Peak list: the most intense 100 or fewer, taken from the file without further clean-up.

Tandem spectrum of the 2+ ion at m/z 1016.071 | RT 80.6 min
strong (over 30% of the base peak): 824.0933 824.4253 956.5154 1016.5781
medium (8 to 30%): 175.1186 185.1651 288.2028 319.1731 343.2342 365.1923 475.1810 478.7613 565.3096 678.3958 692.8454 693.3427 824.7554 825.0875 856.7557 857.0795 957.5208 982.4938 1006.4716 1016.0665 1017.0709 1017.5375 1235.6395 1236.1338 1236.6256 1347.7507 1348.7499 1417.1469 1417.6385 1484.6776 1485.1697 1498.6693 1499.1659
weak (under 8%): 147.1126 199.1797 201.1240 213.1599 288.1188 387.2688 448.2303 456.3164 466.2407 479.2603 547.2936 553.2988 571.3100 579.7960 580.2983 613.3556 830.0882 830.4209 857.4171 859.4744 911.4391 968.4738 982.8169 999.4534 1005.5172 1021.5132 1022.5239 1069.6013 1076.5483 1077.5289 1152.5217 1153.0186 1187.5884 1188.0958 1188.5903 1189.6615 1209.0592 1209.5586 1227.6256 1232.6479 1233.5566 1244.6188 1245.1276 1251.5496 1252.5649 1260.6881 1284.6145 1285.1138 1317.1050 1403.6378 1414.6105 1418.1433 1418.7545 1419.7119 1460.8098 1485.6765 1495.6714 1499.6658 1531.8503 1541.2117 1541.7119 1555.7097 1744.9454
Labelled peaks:
147.11 → y1
343.23 → y3
456.32 → y4
1189.66 → y10
1347.75 → y12
1460.81 → y13
1531.85 → y14
213.16 → b2
571.31 → b6
553.30 → b6-H2O
185.17 → a2
1016.07 → parent²⁺
1348.75 → y12 M+1
First choice: VLSEAAISASLEKFEIPVK
Reliability: good, 90%
Alternatives: none
Calculated mass: 2030.1300 Da
Share of listed intensity explained: 13%
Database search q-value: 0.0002
Organism: Homo sapiens
Observed mass: 2030.127 Da
Residues the ladder does not order: V1-L2, S3-A5, S8-A9, S10-E15, P17-V18

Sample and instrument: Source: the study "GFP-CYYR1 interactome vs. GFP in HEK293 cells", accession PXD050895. Source organism: Homo sapiens. Experimental condition: strain: HEK293; material: cell lysate; extract: GFP-Trap affinity pull-down. Digestion of the proteins employed trypsin. Which instrument and fragmentation? Q Exactive HF-X and HCD.